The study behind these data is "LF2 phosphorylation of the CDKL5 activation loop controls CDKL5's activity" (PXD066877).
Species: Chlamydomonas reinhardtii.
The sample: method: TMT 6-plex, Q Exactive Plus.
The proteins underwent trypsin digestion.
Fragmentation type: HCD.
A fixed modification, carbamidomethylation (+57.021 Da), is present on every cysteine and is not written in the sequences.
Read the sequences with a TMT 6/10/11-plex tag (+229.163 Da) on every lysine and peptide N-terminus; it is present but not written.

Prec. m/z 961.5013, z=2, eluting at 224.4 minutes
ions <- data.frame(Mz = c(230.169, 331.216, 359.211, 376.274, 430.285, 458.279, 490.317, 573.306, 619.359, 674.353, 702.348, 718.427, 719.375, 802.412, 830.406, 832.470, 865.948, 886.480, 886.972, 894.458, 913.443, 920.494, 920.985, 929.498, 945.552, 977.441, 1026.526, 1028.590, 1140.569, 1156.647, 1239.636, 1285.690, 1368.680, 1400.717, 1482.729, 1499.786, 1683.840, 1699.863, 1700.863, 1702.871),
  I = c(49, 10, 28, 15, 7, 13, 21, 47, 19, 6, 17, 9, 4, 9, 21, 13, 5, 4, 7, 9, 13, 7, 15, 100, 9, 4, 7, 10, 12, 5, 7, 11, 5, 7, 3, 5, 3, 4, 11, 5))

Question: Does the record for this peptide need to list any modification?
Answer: Yes - oxidation on M6 and deamidation on Q10.

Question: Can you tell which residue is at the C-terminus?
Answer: Lysine (K)

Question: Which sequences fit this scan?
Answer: EVDEQM(+15.99)LNVQ(+0.98)NK
Match probability: 99%
Other candidates: none

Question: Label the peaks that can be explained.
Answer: 929.498 = precursor-CH4SO 2+ | 230.169 = cleaved tag | 573.306 = b3 | 359.211 = b1 | 490.317 = y2 | 830.406 = b5 | 619.359 = y3 | 702.348 = b4 | 376.274 = y1 | 913.443 = b6-CH4SO | 832.470 = y5 | 458.279 = b2 | 1140.569 = b8-CH4SO | 1285.690 = y9-CH4SO | 331.216 = a1 | 1028.590 = y7-CH4SO | 945.552 = y6 | 718.427 = y4 | 802.412 = a5 | 1026.526 = b7-CH4SO | 1400.717 = y10-CH4SO | 430.285 = a2 | 1239.636 = b9-CH4SO | 674.353 = a4 | 1368.680 = b10-CH4SO | 1156.647 = y8-CH4SO | 1499.786 = y11-CH4SO | 977.441 = b6 | 1482.729 = b11-CH4SO

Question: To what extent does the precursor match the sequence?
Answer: Calculation gives m/z 961.5007, hence an error of +0.6 ppm.

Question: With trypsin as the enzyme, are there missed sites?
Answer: No, none.

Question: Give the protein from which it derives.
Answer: Tubulin beta-1/beta-2 chain (TUBB1, P04690), residues 325 to 336.